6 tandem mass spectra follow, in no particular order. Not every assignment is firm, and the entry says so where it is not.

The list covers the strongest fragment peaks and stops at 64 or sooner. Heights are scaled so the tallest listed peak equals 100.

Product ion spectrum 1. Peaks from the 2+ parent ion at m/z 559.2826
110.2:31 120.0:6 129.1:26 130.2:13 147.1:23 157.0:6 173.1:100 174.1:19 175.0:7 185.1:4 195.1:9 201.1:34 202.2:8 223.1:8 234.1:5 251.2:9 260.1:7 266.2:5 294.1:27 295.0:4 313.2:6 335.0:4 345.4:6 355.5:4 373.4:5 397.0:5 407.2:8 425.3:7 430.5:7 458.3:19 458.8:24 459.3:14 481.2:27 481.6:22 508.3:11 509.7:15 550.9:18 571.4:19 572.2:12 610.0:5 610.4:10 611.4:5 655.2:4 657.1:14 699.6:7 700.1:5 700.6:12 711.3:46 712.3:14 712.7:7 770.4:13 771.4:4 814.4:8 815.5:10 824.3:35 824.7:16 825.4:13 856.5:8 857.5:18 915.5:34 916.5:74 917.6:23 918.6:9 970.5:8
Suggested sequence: VGHLTFQC(cam)R
Conf.: very strong
Modifications: carbamidomethylation on C8
Ion assignments: {"y5": 711.3, "y6": 824.3, "imm H": 110.2, "b3": 294.1, "y7 2+": 481.2, "a2": 129.1, "y8 2+": 509.7, "y5 isotope": 712.3, "b5": 508.3, "y4": 610.4, "b4": 407.2, "imm F": 120.0, "a3": 266.2, "y4 isotope": 611.4, "b6": 655.2, "y2": 335.0}

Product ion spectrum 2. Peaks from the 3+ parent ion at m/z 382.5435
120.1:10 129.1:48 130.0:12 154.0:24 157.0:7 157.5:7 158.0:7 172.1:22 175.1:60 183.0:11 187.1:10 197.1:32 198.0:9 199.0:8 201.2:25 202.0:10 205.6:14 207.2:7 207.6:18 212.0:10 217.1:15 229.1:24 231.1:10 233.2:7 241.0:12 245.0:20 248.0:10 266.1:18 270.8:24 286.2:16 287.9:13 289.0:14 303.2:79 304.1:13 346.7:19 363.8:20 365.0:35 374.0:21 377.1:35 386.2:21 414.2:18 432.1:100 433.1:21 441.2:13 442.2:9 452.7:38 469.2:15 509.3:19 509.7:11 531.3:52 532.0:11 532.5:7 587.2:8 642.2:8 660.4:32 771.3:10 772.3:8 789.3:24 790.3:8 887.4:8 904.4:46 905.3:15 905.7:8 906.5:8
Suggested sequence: KLDEEVEKR
Conf.: very strong
Modifications: none
Ion assignments: {"y3": 432.1, "y2": 303.2, "y1": 175.1, "y4": 531.3, "y7": 904.4, "y7 2+": 452.7, "y5": 660.4, "y6": 789.3, "y3 isotope": 433.1, "y8 2+": 509.3, "y3-H2O": 414.2, "y4 2+": 266.1, "y2-NH3": 286.2, "y7 isotope": 905.3, "y6 isotope": 790.3, "y7-NH3": 887.4, "y1-H2O": 157.0}

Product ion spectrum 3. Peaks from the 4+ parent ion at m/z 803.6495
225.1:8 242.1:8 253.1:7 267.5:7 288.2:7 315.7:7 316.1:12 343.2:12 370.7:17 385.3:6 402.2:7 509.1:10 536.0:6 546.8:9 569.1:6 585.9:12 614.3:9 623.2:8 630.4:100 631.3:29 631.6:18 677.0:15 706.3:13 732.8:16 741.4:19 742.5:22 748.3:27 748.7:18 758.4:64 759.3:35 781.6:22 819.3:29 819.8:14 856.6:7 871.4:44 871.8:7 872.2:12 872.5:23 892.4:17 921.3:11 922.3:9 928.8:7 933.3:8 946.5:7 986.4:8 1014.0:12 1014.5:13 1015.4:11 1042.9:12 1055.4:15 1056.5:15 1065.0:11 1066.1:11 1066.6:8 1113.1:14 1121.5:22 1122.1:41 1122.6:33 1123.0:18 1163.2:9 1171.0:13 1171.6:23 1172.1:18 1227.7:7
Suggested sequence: HNTEKAQEMFGHLLFGADTNVIQPMNIR
Conf.: very strong
Modifications: none
Ion assignments: {"y5": 630.4, "y6": 758.4, "y7": 871.4, "y6 isotope": 759.3, "y5 isotope": 631.3, "b20 3+": 748.3, "b20 2+": 1121.5, "y6-NH3": 741.4, "b21 2+": 1171.0, "b18 2+": 1014.0, "b16 2+ or b8-NH3": 921.3, "b19 2+": 1065.0, "y9-H2O": 1066.6, "y5 2+": 315.7, "y2": 288.2, "y3": 402.2, "y4 2+": 267.5, "b22 2+": 1227.7, "y3-NH3": 385.3}

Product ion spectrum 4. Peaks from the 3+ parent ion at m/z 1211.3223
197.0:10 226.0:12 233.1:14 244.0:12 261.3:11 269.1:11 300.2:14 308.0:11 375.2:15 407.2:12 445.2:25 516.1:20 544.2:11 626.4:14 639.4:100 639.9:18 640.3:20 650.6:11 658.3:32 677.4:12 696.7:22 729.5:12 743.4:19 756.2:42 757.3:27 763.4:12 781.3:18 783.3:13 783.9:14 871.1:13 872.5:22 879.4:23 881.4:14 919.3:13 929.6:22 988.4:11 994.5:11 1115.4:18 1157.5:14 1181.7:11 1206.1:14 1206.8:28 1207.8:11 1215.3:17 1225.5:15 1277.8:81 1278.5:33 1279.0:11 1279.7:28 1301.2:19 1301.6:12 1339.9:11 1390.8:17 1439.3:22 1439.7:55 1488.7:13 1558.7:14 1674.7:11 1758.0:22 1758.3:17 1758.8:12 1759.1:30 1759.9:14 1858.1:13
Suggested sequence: FSDGHIVPDFIADFISIPNGVLPPVLKPGVDISR
Conf.: strong
Modifications: none
Ion assignments: {"y12 2+": 639.4, "y12": 1277.8, "b7": 756.2, "b7 isotope": 757.3, "y17 2+": 879.4, "y17": 1758.0, "y27 2+": 1439.3, "y7": 743.4, "b14 2+": 781.3, "b10": 1115.4, "y13": 1390.8, "y3": 375.2, "b16 2+": 881.4, "y28 2+": 1488.7, "b4": 407.2, "y2-H2O": 244.0, "b15": 1674.7, "b12 2+": 650.6, "b5": 544.2}

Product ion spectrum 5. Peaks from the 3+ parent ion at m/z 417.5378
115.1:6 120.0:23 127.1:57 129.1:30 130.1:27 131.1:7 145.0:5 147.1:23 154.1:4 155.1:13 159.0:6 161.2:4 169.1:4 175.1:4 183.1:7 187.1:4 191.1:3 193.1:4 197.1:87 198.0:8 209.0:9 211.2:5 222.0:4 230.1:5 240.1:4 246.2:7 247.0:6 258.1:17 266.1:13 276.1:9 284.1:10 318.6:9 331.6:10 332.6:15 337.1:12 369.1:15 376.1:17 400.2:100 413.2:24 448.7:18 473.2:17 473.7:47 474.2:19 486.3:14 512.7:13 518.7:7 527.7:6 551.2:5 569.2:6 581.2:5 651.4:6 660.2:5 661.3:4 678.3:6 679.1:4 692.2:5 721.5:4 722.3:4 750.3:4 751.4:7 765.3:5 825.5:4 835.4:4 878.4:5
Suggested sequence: no peptide assigned

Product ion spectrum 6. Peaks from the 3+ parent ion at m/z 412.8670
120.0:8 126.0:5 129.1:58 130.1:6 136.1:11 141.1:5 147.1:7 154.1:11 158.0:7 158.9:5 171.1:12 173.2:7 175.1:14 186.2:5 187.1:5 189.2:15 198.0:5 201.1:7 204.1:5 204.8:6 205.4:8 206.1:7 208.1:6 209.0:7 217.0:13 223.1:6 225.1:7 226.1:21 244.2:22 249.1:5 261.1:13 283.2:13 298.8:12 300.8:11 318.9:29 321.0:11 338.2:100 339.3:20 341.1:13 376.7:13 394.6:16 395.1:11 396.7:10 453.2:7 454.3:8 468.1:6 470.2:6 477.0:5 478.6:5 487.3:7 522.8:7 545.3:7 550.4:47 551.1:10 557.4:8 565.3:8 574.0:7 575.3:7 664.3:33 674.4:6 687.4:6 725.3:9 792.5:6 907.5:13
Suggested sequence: unassigned

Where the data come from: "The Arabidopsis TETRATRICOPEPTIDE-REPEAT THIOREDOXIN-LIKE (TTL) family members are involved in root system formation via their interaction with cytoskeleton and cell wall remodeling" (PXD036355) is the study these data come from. The sample derives from Arabidopsis thaliana. Proteins were digested with trypsin. Mass spectrometer used: Orbitrap Fusion. Fragment tolerance: 0.5 m/z.